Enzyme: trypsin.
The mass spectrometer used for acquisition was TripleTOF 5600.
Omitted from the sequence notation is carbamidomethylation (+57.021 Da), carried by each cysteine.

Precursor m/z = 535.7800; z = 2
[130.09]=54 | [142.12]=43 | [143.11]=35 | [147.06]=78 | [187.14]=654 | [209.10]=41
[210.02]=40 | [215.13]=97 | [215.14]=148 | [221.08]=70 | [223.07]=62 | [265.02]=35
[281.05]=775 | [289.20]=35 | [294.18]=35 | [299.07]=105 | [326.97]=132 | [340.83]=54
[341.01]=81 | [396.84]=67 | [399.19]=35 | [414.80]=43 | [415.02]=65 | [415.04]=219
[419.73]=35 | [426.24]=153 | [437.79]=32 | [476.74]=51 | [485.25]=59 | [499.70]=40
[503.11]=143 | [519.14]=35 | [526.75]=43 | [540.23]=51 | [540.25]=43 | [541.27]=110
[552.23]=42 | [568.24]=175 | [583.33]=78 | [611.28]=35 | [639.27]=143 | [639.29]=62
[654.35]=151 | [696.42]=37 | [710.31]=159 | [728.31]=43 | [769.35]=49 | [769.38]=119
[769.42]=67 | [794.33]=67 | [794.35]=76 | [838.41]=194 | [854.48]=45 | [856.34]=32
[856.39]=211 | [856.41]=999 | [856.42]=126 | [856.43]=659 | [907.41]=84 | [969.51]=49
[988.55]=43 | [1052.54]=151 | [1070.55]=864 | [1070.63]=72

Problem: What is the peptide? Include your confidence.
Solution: TISDLDHAAK - very high, 99%

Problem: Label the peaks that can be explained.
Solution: 856.41 -> y8; 1070.55 -> prec; 187.14 -> a2; 838.41 -> y8-H2O; 426.24 -> y4; 654.35 -> y6; 769.38 -> y7; 541.27 -> y5; 485.25 -> y9++; 130.09 -> y1-NH3; 476.74 -> y9-NH3++; 969.51 -> y9; 399.19 -> b4-H2O

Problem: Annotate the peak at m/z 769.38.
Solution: Assignment for m/z 769.38: y7, i.e. the last 7 residues (DLDHAAK), charge 1+.

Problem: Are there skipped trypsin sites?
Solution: There are none.